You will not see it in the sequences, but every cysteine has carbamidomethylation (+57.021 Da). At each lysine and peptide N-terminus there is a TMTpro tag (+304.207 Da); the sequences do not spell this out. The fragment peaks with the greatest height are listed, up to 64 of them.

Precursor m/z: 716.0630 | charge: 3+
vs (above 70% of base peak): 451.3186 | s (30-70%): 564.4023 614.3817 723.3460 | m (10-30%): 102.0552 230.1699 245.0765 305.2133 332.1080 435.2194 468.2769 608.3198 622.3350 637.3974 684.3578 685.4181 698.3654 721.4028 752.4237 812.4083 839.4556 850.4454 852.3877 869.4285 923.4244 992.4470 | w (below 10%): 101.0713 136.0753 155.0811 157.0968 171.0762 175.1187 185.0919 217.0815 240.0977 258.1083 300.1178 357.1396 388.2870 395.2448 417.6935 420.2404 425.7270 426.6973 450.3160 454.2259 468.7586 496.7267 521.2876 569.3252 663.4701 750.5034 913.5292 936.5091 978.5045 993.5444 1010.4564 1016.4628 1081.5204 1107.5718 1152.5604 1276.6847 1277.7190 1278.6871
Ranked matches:
1. STEVEQESTTSVLK 0.99
Modified residues: only the fixed ones
Chemical formula: C79[13C]14H158N18[15N]4O34
Precursor mass error: +0.5 ppm
Explained intensity: 31%
Bonds covered: 8 of 13
Order taken from the database: S1-E3, E7-T10
Peak assignments:
  101.0713 immonium Q
  102.0552 immonium E
  305.2133 tag ion
  451.3186 y(1)
  564.4023 y(2)
  622.3350 b(3)
  663.4701 y(3)
  721.4028 b(4)
  750.5034 y(4)
  850.4454 b(5)
  978.5045 b(6)
Probably mixed in: DTSDEASAAGPSDWK, charge 3, m/z 715.69; its peaks: b(2) 521.2876, b(3) 608.3198, y(2) 637.3974, b(4) 723.3460, y(3) 752.4237, y(4) 839.4556, b(5) 852.3877, b(6) 923.4244, y(5) 936.5091, b(7) 1010.4564

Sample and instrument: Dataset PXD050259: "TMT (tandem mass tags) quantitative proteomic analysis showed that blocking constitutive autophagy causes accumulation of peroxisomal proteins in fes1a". Sample from Arabidopsis thaliana. Sample conditions: material: seedlings; medium: MS solid medium. The proteins had been digested by trypsin. Acquisition: HCD on Q Exactive HF.